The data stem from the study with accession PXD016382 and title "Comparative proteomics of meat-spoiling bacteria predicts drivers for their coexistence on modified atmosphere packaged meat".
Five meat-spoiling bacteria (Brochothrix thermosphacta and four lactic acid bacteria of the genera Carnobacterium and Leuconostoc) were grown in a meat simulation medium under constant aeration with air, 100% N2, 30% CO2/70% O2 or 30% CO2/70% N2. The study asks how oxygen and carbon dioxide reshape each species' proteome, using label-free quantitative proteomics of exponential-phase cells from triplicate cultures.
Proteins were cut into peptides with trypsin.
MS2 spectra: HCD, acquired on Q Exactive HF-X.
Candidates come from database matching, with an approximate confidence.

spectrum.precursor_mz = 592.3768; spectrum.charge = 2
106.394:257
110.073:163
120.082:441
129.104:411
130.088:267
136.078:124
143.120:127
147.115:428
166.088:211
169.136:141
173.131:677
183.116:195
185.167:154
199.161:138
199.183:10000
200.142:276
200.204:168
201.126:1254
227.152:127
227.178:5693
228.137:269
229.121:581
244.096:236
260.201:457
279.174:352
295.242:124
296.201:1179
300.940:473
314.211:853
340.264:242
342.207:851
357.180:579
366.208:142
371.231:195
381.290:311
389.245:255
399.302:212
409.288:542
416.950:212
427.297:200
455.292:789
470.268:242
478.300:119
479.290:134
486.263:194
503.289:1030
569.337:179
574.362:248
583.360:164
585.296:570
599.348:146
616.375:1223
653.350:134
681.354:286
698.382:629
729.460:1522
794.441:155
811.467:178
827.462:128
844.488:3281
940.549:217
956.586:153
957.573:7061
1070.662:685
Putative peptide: IIIDILNELK (0.99)
Modified residues: none; Chemical formula: C55H98N12O16; Mass error: +14.1 ppm; Share of listed intensity explained: 79%; Backbone bonds with an ion: 9 of 9; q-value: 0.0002; Source protein: Metal ABC transporter ATP-binding protein (RAK27_11220, A0AAW9K7K1); Residues the ladder does not order: none
What each peak is: [(129.104, "y1-H2O"), (130.088, "y1-NH3"), (147.115, "y1"), (199.183, "a2"), (200.142, "internal LN-CO"), (201.126, "internal ID-CO"), (227.178, "b2"), (228.137, "internal LN"), (229.121, "internal ID"), (244.096, "internal NE"), (260.201, "y2"), (340.264, "b3"), (342.207, "internal IID"), (357.180, "internal LNE"), (371.231, "y3-H2O"), (389.245, "y3"), (427.297, "a4"), (455.292, "b4"), (470.268, "internal ILNE"), (479.290, "y8^2+"), (486.263, "y4-NH3"), (503.289, "y4"), (599.348, "y5-NH3"), (616.375, "y5"), (729.460, "y6"), (827.462, "y7-NH3"), (844.488, "y7"), (940.549, "y8-NH3"), (957.573, "y8"), (1070.662, "y9")]